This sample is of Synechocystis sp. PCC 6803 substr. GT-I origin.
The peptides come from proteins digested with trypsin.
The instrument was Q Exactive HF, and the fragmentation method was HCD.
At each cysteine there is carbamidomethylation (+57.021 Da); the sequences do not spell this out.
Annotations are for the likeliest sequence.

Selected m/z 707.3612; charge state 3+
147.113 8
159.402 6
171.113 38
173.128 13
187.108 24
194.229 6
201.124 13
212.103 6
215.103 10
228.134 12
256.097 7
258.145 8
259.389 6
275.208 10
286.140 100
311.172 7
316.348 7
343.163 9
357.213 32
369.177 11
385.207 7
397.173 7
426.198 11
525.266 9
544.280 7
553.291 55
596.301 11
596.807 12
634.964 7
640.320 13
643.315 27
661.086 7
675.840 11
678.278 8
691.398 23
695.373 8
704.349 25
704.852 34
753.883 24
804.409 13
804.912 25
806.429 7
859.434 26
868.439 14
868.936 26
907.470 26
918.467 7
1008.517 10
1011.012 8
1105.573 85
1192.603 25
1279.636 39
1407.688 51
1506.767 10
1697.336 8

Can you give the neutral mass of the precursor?
(m/z − 1.00728) × 3 = 2119.062 Da.

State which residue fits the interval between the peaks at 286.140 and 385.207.
It works out to 99.067, which fits valine (V) (residue mass 99.068).

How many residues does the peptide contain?
21 residues in total.

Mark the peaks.
- 147.113: y1
- 275.208: y2
- 691.398: y6
- 806.429: y7
- 907.470: y8
- 1008.517: y9
- 1105.573: y10
- 553.291: y10^2+
- 1192.603: y11
- 596.807: y11^2+
- 1279.636: y12
- 640.320: y12^2+
- 675.840: y13^2+
- 1407.688: y14
- 704.349: y14^2+
- 1506.767: y15
- 753.883: y15^2+
- 804.409: y16^2+
- 868.439: y17^2+
- 1011.012: y20^2+
- 171.113: b2
- 286.140: b3
- 385.207: b4
- 544.280: y10-18^2+
- 859.434: y17-18^2+
- 596.301: b6-18
- 695.373: b7-18
- 258.145: a3
- 357.213: a4
- 173.128: internal-TV-28
- 187.108: internal-SV
- 201.124: internal-TV
- 215.103: internal-DV
- 228.134: internal-VQ
- 343.163: internal-DVQ
- 704.852: y14^2+ iso1
- 804.912: y16^2+ iso1
- 868.936: y17^2+ iso1

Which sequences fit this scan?
1. VADVQTVGASSPTTDSVTEKK (almost certain)

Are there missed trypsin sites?
It contains 1, located after K20.

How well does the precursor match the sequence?
Using the theoretical m/z of 707.3621, one obtains an error of -1.3 ppm.

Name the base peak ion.
Identity of m/z 286.140: b3 - the first 3 residues (VAD), charge 1+.

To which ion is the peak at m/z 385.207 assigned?
The identity of the m/z 385.207 peak is b4: the first 4 residues (VADV), charge 1+.